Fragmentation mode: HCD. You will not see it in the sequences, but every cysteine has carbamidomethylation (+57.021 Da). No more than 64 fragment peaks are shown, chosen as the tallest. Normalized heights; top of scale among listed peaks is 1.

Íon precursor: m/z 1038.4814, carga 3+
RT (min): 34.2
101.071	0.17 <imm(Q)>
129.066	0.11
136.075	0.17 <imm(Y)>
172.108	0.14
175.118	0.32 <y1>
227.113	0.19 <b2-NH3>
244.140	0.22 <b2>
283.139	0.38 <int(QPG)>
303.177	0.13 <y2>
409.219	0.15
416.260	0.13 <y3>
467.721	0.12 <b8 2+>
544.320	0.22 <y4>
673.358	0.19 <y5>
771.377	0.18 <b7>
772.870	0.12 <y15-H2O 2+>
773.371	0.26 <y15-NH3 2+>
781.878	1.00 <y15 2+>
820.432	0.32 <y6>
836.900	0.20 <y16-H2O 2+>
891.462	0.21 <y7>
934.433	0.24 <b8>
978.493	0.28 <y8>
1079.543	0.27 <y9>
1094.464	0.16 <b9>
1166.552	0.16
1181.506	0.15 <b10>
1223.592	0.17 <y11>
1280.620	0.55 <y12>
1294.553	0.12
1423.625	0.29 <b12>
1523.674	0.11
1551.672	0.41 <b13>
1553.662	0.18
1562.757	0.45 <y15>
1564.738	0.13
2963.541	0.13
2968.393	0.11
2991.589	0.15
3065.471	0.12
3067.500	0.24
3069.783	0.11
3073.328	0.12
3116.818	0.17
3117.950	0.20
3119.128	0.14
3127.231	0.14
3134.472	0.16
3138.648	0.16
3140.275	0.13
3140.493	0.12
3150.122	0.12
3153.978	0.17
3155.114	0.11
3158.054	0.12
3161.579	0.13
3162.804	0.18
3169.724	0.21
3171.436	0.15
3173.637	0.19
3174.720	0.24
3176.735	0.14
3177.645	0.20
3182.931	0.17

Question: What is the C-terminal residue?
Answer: R (arginine).

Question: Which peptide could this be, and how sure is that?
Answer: SRPTSQNYCSLEQPGQGGSTSAFEQLQR
Estimated probability: 99%